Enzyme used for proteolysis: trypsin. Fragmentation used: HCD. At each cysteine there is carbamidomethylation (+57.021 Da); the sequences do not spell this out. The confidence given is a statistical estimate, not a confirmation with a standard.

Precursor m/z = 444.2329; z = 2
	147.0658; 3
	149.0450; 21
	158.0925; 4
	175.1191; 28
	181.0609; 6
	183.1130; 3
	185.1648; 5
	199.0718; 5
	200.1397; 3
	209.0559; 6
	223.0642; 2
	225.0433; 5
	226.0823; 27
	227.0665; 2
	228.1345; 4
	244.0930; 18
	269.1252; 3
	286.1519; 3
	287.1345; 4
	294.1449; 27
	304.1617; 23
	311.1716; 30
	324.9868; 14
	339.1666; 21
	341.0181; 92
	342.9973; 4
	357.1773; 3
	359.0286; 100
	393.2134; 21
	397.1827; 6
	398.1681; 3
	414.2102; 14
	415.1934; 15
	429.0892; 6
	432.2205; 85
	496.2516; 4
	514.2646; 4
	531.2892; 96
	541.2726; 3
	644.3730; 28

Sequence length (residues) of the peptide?
The peptide is 7 residues long.

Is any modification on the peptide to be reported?
No.

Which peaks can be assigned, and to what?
{"y4": 531.2892, "y3": 432.2205, "y5": 644.3730, "y1": 175.1191, "b2-18": 226.0823, "y2": 304.1617, "b3-18": 339.1666, "b2": 244.0930, "y3-17": 415.1934, "y3-18": 414.2102, "y2-17": 287.1345, "y1-17": 158.0925, "y4-17": 514.2646, "int(NI)": 228.1345, "int(NI-28)": 200.1397, "b3": 357.1773, "y2-18": 286.1519, "b2-17": 227.0665}

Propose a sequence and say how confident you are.
#1 ENIVQER 99%